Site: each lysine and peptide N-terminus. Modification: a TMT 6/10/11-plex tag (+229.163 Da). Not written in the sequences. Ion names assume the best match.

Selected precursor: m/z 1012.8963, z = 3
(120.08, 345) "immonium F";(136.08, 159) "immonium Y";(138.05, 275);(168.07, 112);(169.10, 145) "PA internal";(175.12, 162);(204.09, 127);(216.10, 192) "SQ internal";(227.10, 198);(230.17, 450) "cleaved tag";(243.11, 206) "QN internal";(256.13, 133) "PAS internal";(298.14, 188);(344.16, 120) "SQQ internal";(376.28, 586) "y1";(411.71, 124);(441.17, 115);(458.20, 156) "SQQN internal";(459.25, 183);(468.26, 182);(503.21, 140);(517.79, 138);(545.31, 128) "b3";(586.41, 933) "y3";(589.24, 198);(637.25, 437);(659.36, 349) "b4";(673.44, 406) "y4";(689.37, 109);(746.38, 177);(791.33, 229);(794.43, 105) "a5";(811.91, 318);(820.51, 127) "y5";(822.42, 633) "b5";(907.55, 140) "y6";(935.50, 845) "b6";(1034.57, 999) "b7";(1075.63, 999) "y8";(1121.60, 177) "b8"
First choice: ESVNYLVSQQNMLLIPASFSPLK
Est. probability: 99%
Modified residues: only the fixed ones; Elemental formula: C133[13C]8H228N30[15N]2O39S; Share of listed intensity explained: 71%; Bond coverage: 12 of 22; Order not fixed by the main ion series: E1-V3, Q9-I15, P16-A17, P21-L22

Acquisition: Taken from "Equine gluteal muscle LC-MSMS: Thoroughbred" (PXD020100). The sample originates from Equus caballus. The sample: strain: Thoroughbred; material: gluteus medius muscle; mixed groups: 5 RER-susceptible and 5 control horses in one TMT11 multiplex. The digest was prepared with trypsin. The instrument was Q Exactive HF.